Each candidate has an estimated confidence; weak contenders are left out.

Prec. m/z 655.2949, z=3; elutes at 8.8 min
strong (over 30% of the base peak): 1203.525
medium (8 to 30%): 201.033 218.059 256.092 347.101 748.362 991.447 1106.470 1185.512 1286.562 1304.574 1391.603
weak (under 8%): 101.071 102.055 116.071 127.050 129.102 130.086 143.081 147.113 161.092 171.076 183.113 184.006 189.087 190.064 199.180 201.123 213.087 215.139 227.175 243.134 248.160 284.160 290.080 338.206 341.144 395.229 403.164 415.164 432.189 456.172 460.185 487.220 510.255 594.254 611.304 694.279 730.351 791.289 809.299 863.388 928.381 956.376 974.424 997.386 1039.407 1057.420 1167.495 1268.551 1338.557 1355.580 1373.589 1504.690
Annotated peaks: 147.113 [y1 +K] | 248.160 [y2 +T] | 395.229 [y3 +F] | 510.255 [y4 +D] | 611.304 [y5 +T] | 748.362 [y6 +H] | 863.388 [y7 +D] | 991.447 [y8 +Q] | 1106.470 [y9 +D] | 1203.525 [y10 +P] | 1304.574 [y11 +T] | 1391.603 [y12 +S] | 1504.690 [y13 +I] | 218.059 [b2 +GC[+57.0215]] | 347.101 [b3 +E] | 460.185 [b4 +L] | 129.102 [y1-H2O] | 130.086 [y1-NH3] | 116.071 [y2-NH3++] | 730.351 [y6-H2O] | 974.424 [y8-NH3] | 487.220 [y8-H2O++] | 1185.512 [y10-H2O] | 1286.562 [y11-H2O] | 1373.589 [y12-H2O] | 190.064 [a2] | 432.189 [a4] | 161.092 [internal ST-CO] | 171.076 [internal ST-H2O] | 183.113 [internal IS-H2O] | 189.087 [internal ST] | 199.180 [internal LI-CO] | 201.123 [internal IS] | 213.087 [internal PD] | 215.139 [internal EL-CO] | 227.175 [internal LI] | 243.134 [internal EL] | 290.080 [internal C[+57.0215]E] | 341.144 [internal PDQ] | 403.164 [internal C[+57.0215]EL] | 456.172 [internal PDQD] | 694.279 [internal PDQDHT] | 101.071 [Imm-Q] | 102.055 [Imm-E]
Candidate peptides:
#1 GC[+57.0215]ELISTPDQDHTDFTK, probability 0.50
#2 GC[+57.0215]EIISTPDQDHTDFTK, probability 0.50
Neutral mass: 1962.863 Da

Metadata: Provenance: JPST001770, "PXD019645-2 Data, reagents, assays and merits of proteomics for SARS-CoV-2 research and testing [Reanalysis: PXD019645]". Proteins were digested with trypsin. The instrument was Orbitrap Fusion Lumos.